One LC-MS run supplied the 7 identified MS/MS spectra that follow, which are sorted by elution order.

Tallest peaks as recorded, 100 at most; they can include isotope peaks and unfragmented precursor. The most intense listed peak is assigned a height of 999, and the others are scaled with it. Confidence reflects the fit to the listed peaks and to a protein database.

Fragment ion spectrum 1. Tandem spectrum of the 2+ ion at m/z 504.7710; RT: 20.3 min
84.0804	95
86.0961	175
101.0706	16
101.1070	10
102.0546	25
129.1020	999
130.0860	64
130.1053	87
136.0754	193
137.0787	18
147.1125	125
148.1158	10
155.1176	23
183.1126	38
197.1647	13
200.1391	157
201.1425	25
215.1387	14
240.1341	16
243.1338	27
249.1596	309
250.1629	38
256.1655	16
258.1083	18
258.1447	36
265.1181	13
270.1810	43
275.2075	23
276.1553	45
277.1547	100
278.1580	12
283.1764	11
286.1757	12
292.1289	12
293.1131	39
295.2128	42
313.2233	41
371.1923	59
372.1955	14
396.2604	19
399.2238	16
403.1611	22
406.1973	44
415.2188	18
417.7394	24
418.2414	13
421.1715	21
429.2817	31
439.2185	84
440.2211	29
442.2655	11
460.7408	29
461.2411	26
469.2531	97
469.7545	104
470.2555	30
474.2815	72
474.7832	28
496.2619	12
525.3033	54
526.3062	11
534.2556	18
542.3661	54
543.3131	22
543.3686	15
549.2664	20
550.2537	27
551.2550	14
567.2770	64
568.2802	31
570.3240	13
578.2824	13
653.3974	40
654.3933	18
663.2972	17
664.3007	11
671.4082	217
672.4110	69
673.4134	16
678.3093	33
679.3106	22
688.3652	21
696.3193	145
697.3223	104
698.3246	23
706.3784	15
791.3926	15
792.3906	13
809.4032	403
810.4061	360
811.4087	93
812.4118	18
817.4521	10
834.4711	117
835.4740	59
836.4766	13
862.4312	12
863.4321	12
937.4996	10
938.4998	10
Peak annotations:
y1 147.1125
y2 276.1553
y3 439.2185
y4 567.2770
y5 696.3193
y6 809.4032
y7 937.4996
y7^2 469.2531
b2 200.1391
b3 313.2233
b4 442.2655
b5 570.3240
b7 862.4312
y1-18 129.1020
y1-17 130.0860
y2-18 258.1447
y4-18 549.2664
y4-17 550.2537
y5-18 678.3093
y6-18 791.3926
y7-17^2 460.7408
b2-17 183.1126
b3-18 295.2128
b5-17^2 277.1547
p-17^2 496.2619
internal LE-28 215.1387
internal LE 243.1338
internal EQ 258.1083
internal YE-28 265.1181
internal QY 292.1289
internal YE 293.1131
internal LEQ 371.1923
internal EQY-18 403.1611
internal EQY 421.1715
internal LEQY 534.2556
imm K-17 84.0804
imm L/I 86.0961
imm Q 101.0706
imm K 101.1070
imm E 102.0546
imm Y 136.0754
y1-18 M+1 130.1053
imm Y M+1 137.0787
y1 M+1 148.1158
b2 M+1 201.1425
internal LEQ M+1 372.1955
y3 M+1 440.2211
y7-17^2 M+1 461.2411
y7^2 M+1 469.7545
y7^2 M+2 470.2555
y4-17 M+1 551.2550
y4 M+1 568.2802
y5-18 M+1 679.3106
y5 M+1 697.3223
y5 M+2 698.3246
y6-18 M+1 792.3906
y6 M+1 810.4061
y6 M+2 811.4087
y6 M+3 812.4118
b7 M+1 863.4321
y7 M+1 938.4998
Assignment: AKLEQYEK 99%
Calculated monoisotopic mass: 1007.5288 Da
Explained intensity: 74%
Observed mass: 1007.527 Da
Order taken from the database: none

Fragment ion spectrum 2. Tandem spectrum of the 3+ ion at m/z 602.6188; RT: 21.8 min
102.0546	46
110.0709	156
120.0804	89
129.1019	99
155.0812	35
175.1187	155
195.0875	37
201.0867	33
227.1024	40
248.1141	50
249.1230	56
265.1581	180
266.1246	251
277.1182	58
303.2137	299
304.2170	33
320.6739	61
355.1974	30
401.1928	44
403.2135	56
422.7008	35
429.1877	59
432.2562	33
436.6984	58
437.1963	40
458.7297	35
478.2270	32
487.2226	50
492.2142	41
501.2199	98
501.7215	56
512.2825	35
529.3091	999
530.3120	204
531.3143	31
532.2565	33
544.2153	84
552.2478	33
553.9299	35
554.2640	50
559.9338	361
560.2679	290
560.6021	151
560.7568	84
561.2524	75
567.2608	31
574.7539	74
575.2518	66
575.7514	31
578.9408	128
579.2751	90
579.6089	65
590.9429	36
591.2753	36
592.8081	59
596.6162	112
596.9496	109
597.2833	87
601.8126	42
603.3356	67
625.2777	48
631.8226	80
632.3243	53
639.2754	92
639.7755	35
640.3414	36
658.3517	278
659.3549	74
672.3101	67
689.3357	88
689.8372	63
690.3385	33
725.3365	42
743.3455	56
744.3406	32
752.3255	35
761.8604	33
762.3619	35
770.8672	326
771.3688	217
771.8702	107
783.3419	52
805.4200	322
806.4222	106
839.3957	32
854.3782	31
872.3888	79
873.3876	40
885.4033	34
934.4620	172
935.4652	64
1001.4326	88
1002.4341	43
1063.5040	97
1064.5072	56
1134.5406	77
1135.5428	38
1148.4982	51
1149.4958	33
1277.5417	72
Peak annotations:
y1 175.1187
y2 303.2137
y3 432.2562
y4 529.3091
y4^2 265.1581
y5 658.3517
y6 805.4200
y6^2 403.2135
y7 934.4620
y8 1063.5040
y8^2 532.2565
y9 1134.5406
y10^2 631.8226
y11^2 689.3357
y12^2 770.8672
y13^2 839.3957
y13^3 559.9338
y14^3 578.9408
b3 266.1246
b4 429.1877
b5 544.2153
b6 672.3101
b7 743.3455
b8 872.3888
b8^2 436.6984
b9 1001.4326
b9^2 501.2199
b10 1148.4982
b10^2 574.7539
b11 1277.5417
b11^2 639.2754
b13^2 752.3255
y4-17 512.2825
y5-18 640.3414
y5-18^2 320.6739
y7-18^2 458.7297
y12-18^2 761.8604
b3-18 248.1141
b7-18 725.3365
b8-18 854.3782
b9-18^2 492.2142
a4 401.1928
p-18^3 596.6162
internal GH 195.0875
internal AE 201.0867
internal EP 227.1024
internal EF-28 249.1230
internal EF 277.1182
internal PEK 355.1974
internal YDKA 478.2270
imm E 102.0546
imm H 110.0709
imm F 120.0804
y2 M+1 304.2170
b8^2 M+1 437.1963
b9^2 M+1 501.7215
y4 M+1 530.3120
y4 M+2 531.3143
y13^3 M+1 560.2679
y13^3 M+2 560.6021
b10^2 M+1 575.2518
b10^2 M+2 575.7514
y14^3 M+1 579.2751
y14^3 M+2 579.6089
p-18^3 M+1 596.9496
p-18^3 M+2 597.2833
y10^2 M+1 632.3243
b11^2 M+1 639.7755
y5 M+1 659.3549
y11^2 M+1 689.8372
y11^2 M+2 690.3385
y12-18^2 M+1 762.3619
y12^2 M+1 771.3688
y12^2 M+2 771.8702
y6 M+1 806.4222
b8 M+1 873.3876
y7 M+1 935.4652
b9 M+1 1002.4341
y8 M+1 1064.5072
y9 M+1 1135.5428
b10 M+1 1149.4958
Assignment: AGHYDKAEEFEPEKR 99%
Calculated monoisotopic mass: 1804.8380 Da
Explained intensity: 90%
Observed mass: 1804.835 Da
Order taken from the database: none

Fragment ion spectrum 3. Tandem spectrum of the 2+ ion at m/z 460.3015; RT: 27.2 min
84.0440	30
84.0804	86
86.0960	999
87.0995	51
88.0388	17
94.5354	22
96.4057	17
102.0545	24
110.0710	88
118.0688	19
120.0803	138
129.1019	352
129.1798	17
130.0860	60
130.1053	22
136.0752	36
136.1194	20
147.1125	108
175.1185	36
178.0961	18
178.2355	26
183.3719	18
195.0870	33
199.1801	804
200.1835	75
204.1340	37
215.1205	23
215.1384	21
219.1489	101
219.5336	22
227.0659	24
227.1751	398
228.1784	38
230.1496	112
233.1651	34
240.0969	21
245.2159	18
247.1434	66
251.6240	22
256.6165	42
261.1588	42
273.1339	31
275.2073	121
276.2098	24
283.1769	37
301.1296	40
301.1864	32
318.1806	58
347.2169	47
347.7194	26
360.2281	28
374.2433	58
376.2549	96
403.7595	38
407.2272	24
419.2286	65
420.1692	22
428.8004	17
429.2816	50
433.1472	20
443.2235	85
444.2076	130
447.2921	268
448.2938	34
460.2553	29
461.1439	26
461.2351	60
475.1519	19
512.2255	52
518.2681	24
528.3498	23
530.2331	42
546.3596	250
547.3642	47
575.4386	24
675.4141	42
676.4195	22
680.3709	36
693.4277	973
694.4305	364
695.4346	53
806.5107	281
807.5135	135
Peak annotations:
y1 147.1125
y2 275.2073
y3 376.2549
y4 447.2921
y5 546.3596
y6 693.4277
y6^2 347.2169
y7 806.5107
y7^2 403.7595
b2 227.1751
b3 374.2433
y1-18 129.1019
y1-17 130.0860
y4-18 429.2816
y5-18 528.3498
y6-18 675.4141
a2 199.1801
internal FV-28 219.1489
internal TK 230.1496
internal LF-28 233.1651
internal FV 247.1434
internal LF 261.1588
internal ATK-18 283.1769
internal ATK 301.1864
internal FVA 318.1806
internal LFV 360.2281
internal FVAT 419.2286
imm K-17 84.0804
imm L/I 86.0960
imm F 120.0803
imm L/I M+1 87.0995
y1-18 M+1 130.1053
a2 M+1 200.1835
b2 M+1 228.1784
y2 M+1 276.2098
y6^2 M+1 347.7194
y4 M+1 448.2938
y5 M+1 547.3642
y6-18 M+1 676.4195
y6 M+1 694.4305
y6 M+2 695.4346
y7 M+1 807.5135
Assignment: ILFVATKK 99%
Calculated monoisotopic mass: 918.5902 Da
Explained intensity: 83%
Observed mass: 918.588 Da
Order taken from the database: none

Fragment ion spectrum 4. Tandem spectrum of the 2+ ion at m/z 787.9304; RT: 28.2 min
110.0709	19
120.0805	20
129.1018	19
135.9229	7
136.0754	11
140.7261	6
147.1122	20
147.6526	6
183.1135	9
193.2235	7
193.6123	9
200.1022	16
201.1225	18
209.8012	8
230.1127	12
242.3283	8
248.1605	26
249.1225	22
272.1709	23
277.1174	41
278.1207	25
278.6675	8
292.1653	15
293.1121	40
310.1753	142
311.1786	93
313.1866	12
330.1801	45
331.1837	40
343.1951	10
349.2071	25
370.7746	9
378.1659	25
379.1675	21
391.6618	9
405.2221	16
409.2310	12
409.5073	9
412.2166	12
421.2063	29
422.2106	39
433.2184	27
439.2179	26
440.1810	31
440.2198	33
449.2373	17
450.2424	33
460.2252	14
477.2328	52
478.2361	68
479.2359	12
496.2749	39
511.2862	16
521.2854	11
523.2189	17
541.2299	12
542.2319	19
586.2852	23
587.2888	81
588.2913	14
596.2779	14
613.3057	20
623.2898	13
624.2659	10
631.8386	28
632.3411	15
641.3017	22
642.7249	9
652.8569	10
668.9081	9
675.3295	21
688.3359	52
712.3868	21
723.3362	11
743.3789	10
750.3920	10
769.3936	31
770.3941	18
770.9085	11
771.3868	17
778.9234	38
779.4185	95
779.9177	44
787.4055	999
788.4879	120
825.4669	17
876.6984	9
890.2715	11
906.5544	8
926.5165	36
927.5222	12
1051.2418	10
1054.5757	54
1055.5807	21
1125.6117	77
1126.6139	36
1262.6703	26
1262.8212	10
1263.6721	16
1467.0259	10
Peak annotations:
y2 272.1709
y3 409.2310
y6 712.3868
y7 825.4669
y8 926.5165
y9 1054.5757
y10 1125.6117
y11 1262.6703
y11^2 631.8386
b2 200.1022
b3 313.1866
b4 450.2424
b5 521.2854
b7 750.3920
b4-17 433.2184
p-18^2 778.9234
p-17^2 779.4185
internal QTL 343.1951
imm H 110.0709
imm F 120.0805
y11^2 M+1 632.3411
p-17^2 M+1 779.9177
y8 M+1 927.5222
y9 M+1 1055.5807
y10 M+1 1126.6139
y11 M+1 1263.6721
Assignment: QALHAQTLGFVHPR 99%
Calculated monoisotopic mass: 1573.8477 Da
Explained intensity: 21%
Observed mass: 1573.846 Da
Order taken from the database: Q1-A2, G9-V11, P13-R14

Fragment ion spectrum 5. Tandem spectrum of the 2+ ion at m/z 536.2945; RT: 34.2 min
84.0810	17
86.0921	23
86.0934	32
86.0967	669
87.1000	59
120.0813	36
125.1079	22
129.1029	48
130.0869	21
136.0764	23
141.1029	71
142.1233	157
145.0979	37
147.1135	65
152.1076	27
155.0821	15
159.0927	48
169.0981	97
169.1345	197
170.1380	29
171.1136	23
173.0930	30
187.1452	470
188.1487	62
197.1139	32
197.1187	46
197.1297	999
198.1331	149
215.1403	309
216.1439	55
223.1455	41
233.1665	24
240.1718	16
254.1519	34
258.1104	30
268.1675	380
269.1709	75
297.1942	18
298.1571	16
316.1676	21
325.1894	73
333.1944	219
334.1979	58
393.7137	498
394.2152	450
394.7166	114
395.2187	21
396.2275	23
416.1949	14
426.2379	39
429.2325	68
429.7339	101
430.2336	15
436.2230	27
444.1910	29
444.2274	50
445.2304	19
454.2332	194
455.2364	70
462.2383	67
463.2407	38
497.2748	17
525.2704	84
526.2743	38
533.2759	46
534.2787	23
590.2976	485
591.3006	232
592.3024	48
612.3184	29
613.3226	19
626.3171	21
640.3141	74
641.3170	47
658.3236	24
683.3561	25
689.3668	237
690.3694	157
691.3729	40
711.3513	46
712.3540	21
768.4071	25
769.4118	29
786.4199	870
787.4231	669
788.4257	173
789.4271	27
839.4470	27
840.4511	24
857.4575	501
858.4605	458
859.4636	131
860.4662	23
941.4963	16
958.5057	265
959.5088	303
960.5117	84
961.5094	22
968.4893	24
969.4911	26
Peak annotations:
y1 147.1135
y2 333.1944
y3 462.2383
y4 533.2759
y5 590.2976
y6 689.3668
y7 786.4199
y7^2 393.7137
y8 857.4575
y8^2 429.2325
y9 958.5057
b2 215.1403
y1-18 129.1029
y1-17 130.0869
y2-17 316.1676
y3-18 444.2274
y7-18 768.4071
y8-18 839.4470
b2-18 197.1297
b3-18 268.1675
a2 187.1452
internal AP-28 141.1029
internal TA-28 145.0979
internal TA-18 155.0821
internal AP 169.0981
internal TA 173.0930
internal PVG 254.1519
internal GAE 258.1104
internal APVG 325.1894
internal GAEW 444.1910
internal PVGAE 454.2332
internal PVGAEW 640.3141
imm K-17 84.0810
imm L/I 86.0967
imm W 159.0927
imm L/I M+1 87.1000
a2 M+1 188.1487
b2-18 M+1 198.1331
b2 M+1 216.1439
b3-18 M+1 269.1709
y2 M+1 334.1979
y7^2 M+1 394.2152
y7^2 M+2 394.7166
y7^2 M+3 395.2187
y3-18 M+1 445.2304
internal PVGAE M+1 455.2364
y3 M+1 463.2407
y4 M+1 534.2787
y5 M+1 591.3006
y5 M+2 592.3024
internal PVGAEW M+1 641.3170
y6 M+1 690.3694
y6 M+2 691.3729
y7 M+1 787.4231
y7 M+2 788.4257
y7 M+3 789.4271
y8-18 M+1 840.4511
y8 M+1 858.4605
y8 M+2 859.4636
y8 M+3 860.4662
y9 M+1 959.5088
y9 M+2 960.5117
y9 M+3 961.5094
Assignment: ITAPVGAEWK 99%
Calculated monoisotopic mass: 1070.5760 Da
Explained intensity: 88%
Observed mass: 1070.574 Da
Order taken from the database: none

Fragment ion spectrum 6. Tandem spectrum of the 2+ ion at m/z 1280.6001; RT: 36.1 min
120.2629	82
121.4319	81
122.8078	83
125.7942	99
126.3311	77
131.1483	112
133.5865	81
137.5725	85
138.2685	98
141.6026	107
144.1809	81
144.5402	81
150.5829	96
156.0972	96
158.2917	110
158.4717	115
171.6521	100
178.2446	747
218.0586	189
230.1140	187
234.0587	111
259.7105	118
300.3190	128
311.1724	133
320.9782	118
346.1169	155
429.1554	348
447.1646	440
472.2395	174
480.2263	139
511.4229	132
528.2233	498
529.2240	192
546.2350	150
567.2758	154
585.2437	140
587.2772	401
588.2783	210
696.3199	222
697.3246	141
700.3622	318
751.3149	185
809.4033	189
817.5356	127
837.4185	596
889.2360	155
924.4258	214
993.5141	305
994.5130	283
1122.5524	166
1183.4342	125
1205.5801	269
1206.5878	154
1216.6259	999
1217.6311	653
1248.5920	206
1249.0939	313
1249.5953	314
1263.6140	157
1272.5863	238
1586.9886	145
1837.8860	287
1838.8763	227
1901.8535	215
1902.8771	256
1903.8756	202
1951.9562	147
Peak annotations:
y5 587.2772
y6 700.3622
y7 837.4185
y9 993.5141
y10 1122.5524
b2 218.0586
b3 346.1169
b4 447.1646
b5 546.2350
y17-64 1837.8860
b4-18 429.1554
b5-18 528.2233
p-64^2 1248.5920
b5-18 M+1 529.2240
y5 M+1 588.2783
y9 M+1 994.5130
p-64^2 M+1 1249.0939
p-64^2 M+2 1249.5953
y17-64 M+1 1838.8763
Assignment: GC[Carbamidomethyl]QTVIGSNNFLM[Oxidation]EGVHISHDTK 90%
Calculated monoisotopic mass: 2559.1846 Da
Explained intensity: 39%
Observed mass: 2559.186 Da
Order taken from the database: G1-C2, I6-M13, G15-V16, S19-K23

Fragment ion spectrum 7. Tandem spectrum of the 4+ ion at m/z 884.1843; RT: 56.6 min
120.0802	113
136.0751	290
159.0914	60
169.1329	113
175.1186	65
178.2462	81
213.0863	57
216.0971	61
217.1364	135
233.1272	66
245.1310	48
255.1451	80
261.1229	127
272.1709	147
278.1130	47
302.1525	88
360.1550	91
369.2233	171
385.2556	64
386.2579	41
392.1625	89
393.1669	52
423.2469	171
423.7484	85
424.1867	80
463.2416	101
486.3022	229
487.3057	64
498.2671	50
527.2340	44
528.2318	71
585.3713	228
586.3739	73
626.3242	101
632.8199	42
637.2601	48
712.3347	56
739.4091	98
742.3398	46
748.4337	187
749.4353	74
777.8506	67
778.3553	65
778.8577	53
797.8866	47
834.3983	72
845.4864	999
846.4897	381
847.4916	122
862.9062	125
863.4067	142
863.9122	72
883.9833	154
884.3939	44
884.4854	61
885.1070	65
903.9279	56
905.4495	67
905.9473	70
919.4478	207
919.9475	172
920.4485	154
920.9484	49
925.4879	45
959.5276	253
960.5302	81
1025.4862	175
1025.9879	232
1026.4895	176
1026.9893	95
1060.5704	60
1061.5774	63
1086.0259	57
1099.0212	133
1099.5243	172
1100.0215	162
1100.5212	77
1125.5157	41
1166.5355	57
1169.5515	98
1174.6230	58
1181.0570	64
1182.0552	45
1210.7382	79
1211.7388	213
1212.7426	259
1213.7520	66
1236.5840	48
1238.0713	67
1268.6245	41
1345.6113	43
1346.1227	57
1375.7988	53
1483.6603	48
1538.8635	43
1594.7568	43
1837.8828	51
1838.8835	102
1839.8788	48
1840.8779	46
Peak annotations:
y1 175.1186
y2 272.1709
y3 385.2556
y4 486.3022
y5 585.3713
y6 748.4337
y7 845.4864
y7^2 423.2469
y8 959.5276
y9 1060.5704
y10 1174.6230
b2 245.1310
b3 302.1525
b13 1483.6603
b13^2 742.3398
b14^2 777.8506
b15^2 834.3983
b16^2 862.9062
b17 1837.8828
b17^2 919.4478
b19^2 1025.4862
b20^2 1099.0212
y2-17 255.1451
a2 217.1364
internal PD 213.0863
internal NT 216.0971
internal PY-28 233.1272
internal PY 261.1229
internal YN 278.1130
internal PDF 360.1550
internal PDFYN 637.2601
imm F 120.0802
imm Y 136.0751
y7^2 M+1 423.7484
y4 M+1 487.3057
y5 M+1 586.3739
y6 M+1 749.4353
b14^2 M+1 778.3553
b14^2 M+2 778.8577
y7 M+1 846.4897
y7 M+2 847.4916
b16^2 M+1 863.4067
b16^2 M+2 863.9122
b17^2 M+1 919.9475
b17^2 M+2 920.4485
b17^2 M+3 920.9484
y8 M+1 960.5302
b19^2 M+1 1025.9879
b19^2 M+2 1026.4895
b19^2 M+3 1026.9893
y9 M+1 1061.5774
b20^2 M+1 1099.5243
b20^2 M+2 1100.0215
b20^2 M+3 1100.5212
b17 M+1 1838.8835
b17 M+2 1839.8788
b17 M+3 1840.8779
Assignment: LMGMGIFC[Carbamidomethyl]HELGHALGLPDFYNTNPYVTLPR 99%
Calculated monoisotopic mass: 3532.7094 Da
Explained intensity: 70%
Observed mass: 3532.708 Da
Order taken from the database: L1-M2, M4-H13, P18-D19
Looks chimeric with: WTDKVM[Oxidation]ELM[Oxidation]DTVDEWIQEPPR (3+, m/z 884.07): y3 369.2233, y4 498.2671, y5 626.3242, y6 739.4091, y7 925.4879, y9 1169.5515, y10 1268.6245

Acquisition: The sample originates from Prevotella intermedia ATCC 25611 = DSM 20706. Experimental condition: strain: ATCC 25611. For digestion, trypsin was used. Note that the instrument was Orbitrap Fusion Lumos.